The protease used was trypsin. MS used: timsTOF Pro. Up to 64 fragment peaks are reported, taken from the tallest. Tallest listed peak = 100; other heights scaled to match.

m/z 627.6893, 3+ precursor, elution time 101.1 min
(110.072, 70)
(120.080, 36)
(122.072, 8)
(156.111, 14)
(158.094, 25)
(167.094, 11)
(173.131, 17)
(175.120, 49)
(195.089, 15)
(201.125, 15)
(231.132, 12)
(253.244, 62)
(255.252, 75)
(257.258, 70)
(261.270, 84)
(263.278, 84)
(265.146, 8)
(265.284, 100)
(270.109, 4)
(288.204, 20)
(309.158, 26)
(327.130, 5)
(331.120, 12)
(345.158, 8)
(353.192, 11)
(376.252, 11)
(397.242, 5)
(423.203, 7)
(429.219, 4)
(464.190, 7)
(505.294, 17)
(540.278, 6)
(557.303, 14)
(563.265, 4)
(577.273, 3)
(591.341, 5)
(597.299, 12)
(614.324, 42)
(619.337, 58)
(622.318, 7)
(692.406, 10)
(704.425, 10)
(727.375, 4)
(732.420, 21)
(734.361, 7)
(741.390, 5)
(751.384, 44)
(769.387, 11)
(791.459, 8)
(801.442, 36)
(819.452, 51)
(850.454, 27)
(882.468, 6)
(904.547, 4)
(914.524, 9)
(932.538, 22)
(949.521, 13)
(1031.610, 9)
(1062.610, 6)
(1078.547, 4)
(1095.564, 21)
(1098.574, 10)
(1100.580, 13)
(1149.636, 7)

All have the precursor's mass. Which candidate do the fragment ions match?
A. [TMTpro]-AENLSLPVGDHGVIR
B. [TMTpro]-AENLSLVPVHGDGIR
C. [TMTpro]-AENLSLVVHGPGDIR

Option C. Matched b and y ion counts: 11 for A, 13 for B and 16 for C.

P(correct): 0.99
Matched peaks: imm H (110.072), b3 (619.337), b5 (819.452), y1 (175.120), y7 (751.384), y6 (614.324), b5-H2O (801.442), y8 (850.454), y1-NH3 (158.094), b6 (932.538), b4 (732.420), y2 (288.204), b2 (505.294), int. LS (201.125), int. HG (195.089), y5 (557.303), y9 (949.521), y6-NH3 (597.299), int. HG-CO (167.094), b1 (376.252), a4 (704.425), b7 (1031.610), b6-H2O (914.524), a5 (791.459), y7-NH3 (734.361), y11 (1149.636), y10 (1062.610), y5-NH3 (540.278), int. GPGD (327.130), a3 (591.341), a6 (904.547), int. PGD (270.109)